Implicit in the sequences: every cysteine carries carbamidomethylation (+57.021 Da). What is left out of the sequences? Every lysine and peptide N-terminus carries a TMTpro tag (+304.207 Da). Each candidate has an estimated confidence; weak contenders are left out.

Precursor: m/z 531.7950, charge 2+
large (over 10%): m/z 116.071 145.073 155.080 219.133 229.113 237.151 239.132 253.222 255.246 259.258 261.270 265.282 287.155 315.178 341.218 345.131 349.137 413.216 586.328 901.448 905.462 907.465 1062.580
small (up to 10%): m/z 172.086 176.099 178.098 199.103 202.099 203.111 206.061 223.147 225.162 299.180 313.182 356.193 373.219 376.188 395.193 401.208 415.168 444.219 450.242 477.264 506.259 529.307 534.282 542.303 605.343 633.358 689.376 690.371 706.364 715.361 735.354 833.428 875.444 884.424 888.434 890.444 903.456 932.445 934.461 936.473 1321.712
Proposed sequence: GDGVGPTR
Match probability: 90%
Mods: only the fixed ones
Elemental formula: C38[13C]7H76N12[15N]2O15
Theoretical neutral mass: 1061.5790 Da
Cleavages seen: 3 of 7
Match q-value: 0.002
Assignments: 356.19 is y3-17; 373.22 is y3; 413.22 is y4-17; 477.26 is b2; 529.31 is y5; 534.28 is b3; 586.33 is y6; 690.37 is b5; 1062.58 is prec

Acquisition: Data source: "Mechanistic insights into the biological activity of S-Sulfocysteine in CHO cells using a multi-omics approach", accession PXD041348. Sampled organism(s): Cricetulus griseus. Sample conditions: run type: fraction series; strain: CHO-K1 GS; material: cells; extract: tryptic peptides, high pH reversed-phase fraction; fraction: fraction 1. The peptides result from digestion with trypsin. Acquired on timsTOF Pro.